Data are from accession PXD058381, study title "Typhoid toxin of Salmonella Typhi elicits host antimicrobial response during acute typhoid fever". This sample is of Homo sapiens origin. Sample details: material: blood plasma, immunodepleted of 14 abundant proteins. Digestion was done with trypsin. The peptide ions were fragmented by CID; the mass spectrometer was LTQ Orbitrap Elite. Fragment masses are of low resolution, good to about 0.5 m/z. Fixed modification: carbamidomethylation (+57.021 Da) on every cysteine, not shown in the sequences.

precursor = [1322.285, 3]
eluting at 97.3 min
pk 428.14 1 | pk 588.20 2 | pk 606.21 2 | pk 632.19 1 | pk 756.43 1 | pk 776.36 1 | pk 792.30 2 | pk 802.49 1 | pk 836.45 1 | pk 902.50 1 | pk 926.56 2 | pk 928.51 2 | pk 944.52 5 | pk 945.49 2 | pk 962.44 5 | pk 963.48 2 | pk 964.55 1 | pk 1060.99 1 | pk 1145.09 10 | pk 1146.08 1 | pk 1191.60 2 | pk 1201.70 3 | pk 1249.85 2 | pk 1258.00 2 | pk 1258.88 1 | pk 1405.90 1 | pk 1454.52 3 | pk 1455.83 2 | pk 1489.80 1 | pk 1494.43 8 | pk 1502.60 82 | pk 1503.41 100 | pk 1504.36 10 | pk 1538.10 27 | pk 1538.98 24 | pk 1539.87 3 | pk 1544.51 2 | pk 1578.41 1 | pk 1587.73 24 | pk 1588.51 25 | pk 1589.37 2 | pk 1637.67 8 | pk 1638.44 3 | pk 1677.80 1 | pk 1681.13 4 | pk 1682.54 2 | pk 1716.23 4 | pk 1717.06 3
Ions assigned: 792.30 (b8), 944.52 (b10-H2O), 945.49 (b10-H2O iso1), 962.44 (b10), 963.48 (b10 iso1), 1502.60 (y27^2+), 1538.10 (y28^2+), 1587.73 (y29^2+), 1716.23 (y32^2+)
Peptide: CSGTEASVVAPPPVVLLPDVETPSEEDCMFGNGKGYR
Conf.: 0.60
Could also be: none found